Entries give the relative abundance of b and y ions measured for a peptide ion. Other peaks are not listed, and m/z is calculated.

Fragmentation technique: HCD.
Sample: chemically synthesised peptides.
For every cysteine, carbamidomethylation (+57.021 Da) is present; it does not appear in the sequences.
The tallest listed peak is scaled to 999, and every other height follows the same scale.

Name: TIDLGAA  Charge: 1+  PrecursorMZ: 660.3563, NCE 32
161.092; 70 = y2 / 215.139; 300 = b2 / 218.114; 90 = y3 / 330.166; 999 = b3
331.198; 80 = y4 / 443.250; 40 = b4 / 446.225; 20 = y5 / 500.271; 40 = b5
571.309; 30 = b6

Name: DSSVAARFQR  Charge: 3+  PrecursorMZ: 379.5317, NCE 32
175.119; 549 = y1 / 203.066; 110 = b2 / 303.178; 60 = y2 / 303.677; 20 = y4(2+)
339.196; 150 = y5(2+) / 374.714; 949 = y6(2+) / 424.248; 609 = y7(2+) / 450.246; 200 = y3
467.764; 999 = y8(2+) / 511.281; 190 = y9(2+) / 677.384; 40 = y5 / 748.421; 20 = y6
834.410; 30 = b8

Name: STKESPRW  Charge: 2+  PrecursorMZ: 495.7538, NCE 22
189.087; 120 = b2 / 317.182; 100 = b3 / 393.709; 160 = b7(2+) / 401.714; 999 = y6(2+)
446.225; 200 = b4 / 452.238; 120 = y7(2+) / 458.251; 110 = y3 / 533.257; 100 = b5
545.283; 400 = y4 / 674.326; 709 = y5 / 802.421; 290 = y6

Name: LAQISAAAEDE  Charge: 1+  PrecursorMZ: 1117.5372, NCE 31
185.128; 140 = b2 / 263.087; 110 = y2 / 313.187; 999 = b3 / 392.130; 70 = y3
426.271; 130 = b4 / 463.167; 80 = y4 / 513.303; 100 = b5 / 534.204; 50 = y5
584.340; 150 = b6 / 605.241; 60 = y6 / 655.377; 210 = b7 / 692.273; 50 = y7
726.414; 120 = b8 / 855.457; 50 = b9

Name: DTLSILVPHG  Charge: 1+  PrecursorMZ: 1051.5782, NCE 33
213.098; 290 = y2 / 217.082; 40 = b2 / 310.151; 999 = y3 / 330.166; 70 = b3
409.219; 100 = y4 / 417.198; 170 = b4 / 522.303; 40 = y5 / 530.282; 160 = b5
643.366; 170 = b6 / 742.435; 30 = b7

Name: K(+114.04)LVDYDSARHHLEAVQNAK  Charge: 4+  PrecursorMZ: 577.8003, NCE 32
147.113; 200 = y1 / 218.150; 70 = y2 / 332.193; 80 = y3 / 356.229; 120 = b2
436.745; 30 = y8(2+) / 455.298; 80 = b3 / 460.251; 90 = y4 / 479.573; 60 = b11(3+)
487.595; 150 = y13(3+) / 505.275; 180 = y9(2+) / 517.267; 20 = b12(3+) / 559.320; 190 = y5
560.281; 120 = b13(3+) / 570.325; 60 = b4 / 573.804; 80 = y10(2+) / 580.292; 270 = y15(3+)
583.960; 50 = b14(3+) / 616.983; 40 = b15(3+) / 618.634; 260 = y16(3+) / 630.357; 350 = y6
650.326; 210 = b10(2+) / 651.657; 999 = y17(3+) / 659.669; 30 = b16(3+) / 689.352; 360 = y18(3+)
697.684; 30 = b17(3+) / 718.855; 180 = b11(2+) / 730.889; 180 = y13(2+) / 733.388; 50 = b5
759.400; 500 = y7 / 788.403; 150 = y14(2+) / 848.415; 50 = b6 / 869.935; 190 = y15(2+)
872.484; 140 = y8 / 875.437; 50 = b14(2+) / 924.971; 30 = b15(2+) / 927.448; 300 = y16(2+)
976.982; 120 = y17(2+) / 1009.543; 30 = y9 / 1033.524; 30 = y18(2+)

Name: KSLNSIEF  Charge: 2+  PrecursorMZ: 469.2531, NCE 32
166.086; 999 = y1 / 216.134; 30 = b2 / 443.261; 60 = b4 / 530.293; 290 = b5
643.377; 190 = b6 / 772.420; 160 = b7

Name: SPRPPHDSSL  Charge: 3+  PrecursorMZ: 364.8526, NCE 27
110.071; 30 = imm H / 132.102; 390 = y1 / 171.100; 20 = b3(2+) / 185.092; 30 = b2
219.134; 30 = y2 / 219.627; 30 = b4(2+) / 336.682; 300 = b6(2+) / 341.193; 190 = b3
394.196; 999 = b7(2+) / 437.712; 769 = b8(2+) / 481.228; 569 = b9(2+) / 503.259; 50 = y9(2+)
672.358; 160 = b6 / 787.385; 30 = b7

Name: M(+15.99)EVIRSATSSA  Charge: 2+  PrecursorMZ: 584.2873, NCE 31
177.087; 999 = y2 / 264.119; 270 = y3 / 277.085; 839 = b2 / 376.154; 739 = b3
402.208; 150 = b7(2+) / 452.731; 270 = b8(2+) / 496.247; 130 = b9(2+) / 645.339; 120 = b5
679.337; 539 = y7 / 792.421; 999 = y8 / 803.408; 490 = b7 / 891.489; 879 = y9
904.456; 659 = b8 / 991.488; 609 = b9 / 1020.532; 190 = y10

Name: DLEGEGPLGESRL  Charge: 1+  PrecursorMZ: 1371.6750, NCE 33
229.118; 60 = b2 / 288.203; 30 = y2 / 358.161; 40 = b3 / 375.235; 999 = y3
504.278; 40 = y4 / 561.299; 90 = y5 / 601.246; 70 = b6 / 771.436; 90 = y7
828.457; 779 = y8 / 1014.521; 410 = y10 / 1143.564; 50 = y11 / 1240.580; 40 = b12
1256.648; 100 = y12

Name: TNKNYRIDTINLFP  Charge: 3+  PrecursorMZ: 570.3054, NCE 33
116.071; 949 = y1 / 216.098; 60 = b2 / 263.139; 120 = y2 / 344.193; 10 = b3
458.236; 20 = b4 / 503.259; 50 = b8(2+) / 553.783; 140 = b9(2+) / 610.325; 190 = b10(2+)
667.347; 999 = b11(2+) / 723.889; 310 = b12(2+) / 777.400; 30 = b6 / 797.423; 30 = b13(2+)
890.484; 20 = b7 / 1005.511; 50 = b8 / 1106.559; 30 = b9 / 1219.643; 40 = b10
1333.686; 100 = b11 / 1446.770; 20 = b12

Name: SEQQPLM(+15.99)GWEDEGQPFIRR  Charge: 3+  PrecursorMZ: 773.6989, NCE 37
175.119; 999 = y1 / 217.082; 780 = b2 / 344.716; 94 = y5(2+) / 345.140; 531 = b3
437.256; 312 = y7(2+) / 473.199; 187 = b4 / 501.778; 749 = y8(2+) / 559.291; 281 = y9(2+)
623.812; 125 = y10(2+) / 688.425; 156 = y5 / 716.852; 187 = y11(2+) / 745.363; 843 = y12(2+)
818.880; 219 = y13(2+) / 873.505; 156 = y7 / 875.422; 156 = y14(2+) / 923.949; 593 = y15(2+)
1002.548; 468 = y8 / 1875.785; 62 = b16